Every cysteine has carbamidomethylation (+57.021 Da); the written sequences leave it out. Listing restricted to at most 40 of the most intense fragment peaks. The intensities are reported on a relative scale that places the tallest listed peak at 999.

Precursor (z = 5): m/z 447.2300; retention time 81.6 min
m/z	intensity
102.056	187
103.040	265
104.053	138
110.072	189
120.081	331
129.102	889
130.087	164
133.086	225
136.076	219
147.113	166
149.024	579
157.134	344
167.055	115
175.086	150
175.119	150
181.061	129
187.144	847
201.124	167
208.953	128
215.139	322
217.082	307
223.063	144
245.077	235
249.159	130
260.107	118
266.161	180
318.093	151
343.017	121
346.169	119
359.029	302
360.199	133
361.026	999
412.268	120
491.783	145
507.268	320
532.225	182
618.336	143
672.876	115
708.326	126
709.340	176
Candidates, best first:
1. TLSDDLDEAAKEFQEKHKK 60%
2. anything else 40%
Observed mass: 2231.114 Da
Annotated peaks:
147.11 y1
412.27 y3
215.14 b2
532.23 b5
129.10 y1-H2O
130.09 y1-NH3
709.34 b13-H2O 2+
187.14 a2
318.09 internal-SDD
102.06 imm. E
110.07 imm. H
120.08 imm. F

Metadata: This sample is of Homo sapiens origin. Recorded for this sample: material: peripheral blood mononuclear cells; treatment: inflammatory stimulation; extract: nuclear proteins; method: Q Exactive LC-MS/MS. Digestion: trypsin. The fragments were produced by HCD.